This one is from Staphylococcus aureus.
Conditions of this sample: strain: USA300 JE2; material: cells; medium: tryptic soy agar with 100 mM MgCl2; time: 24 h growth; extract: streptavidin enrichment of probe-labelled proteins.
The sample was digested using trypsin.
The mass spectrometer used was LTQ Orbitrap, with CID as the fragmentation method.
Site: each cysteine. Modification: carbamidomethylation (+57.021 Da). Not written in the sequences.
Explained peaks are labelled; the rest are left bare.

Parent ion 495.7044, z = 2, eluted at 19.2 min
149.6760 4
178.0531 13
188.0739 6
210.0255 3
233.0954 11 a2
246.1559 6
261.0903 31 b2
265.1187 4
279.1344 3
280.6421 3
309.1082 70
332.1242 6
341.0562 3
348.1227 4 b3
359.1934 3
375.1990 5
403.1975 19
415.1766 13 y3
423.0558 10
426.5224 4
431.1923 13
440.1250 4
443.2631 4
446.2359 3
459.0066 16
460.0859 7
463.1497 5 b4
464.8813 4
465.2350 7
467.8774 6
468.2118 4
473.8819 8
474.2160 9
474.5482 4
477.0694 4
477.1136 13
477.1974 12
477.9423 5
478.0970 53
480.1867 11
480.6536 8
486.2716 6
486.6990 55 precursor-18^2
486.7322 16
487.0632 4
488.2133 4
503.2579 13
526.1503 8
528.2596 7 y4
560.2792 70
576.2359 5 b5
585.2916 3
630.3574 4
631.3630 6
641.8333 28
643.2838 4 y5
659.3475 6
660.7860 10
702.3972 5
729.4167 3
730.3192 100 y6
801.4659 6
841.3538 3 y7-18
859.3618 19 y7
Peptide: MESDLMQH
Conf.: 0.98
PTMs: none
Calculated monoisotopic mass: 989.3947 Da
Mass error: -0.4 ppm
Cleavages seen: 5 of 7
Organism: Staphylococcus aureus
Termini: one end was not made by the enzyme
Order not shown by the fragments: M6-H8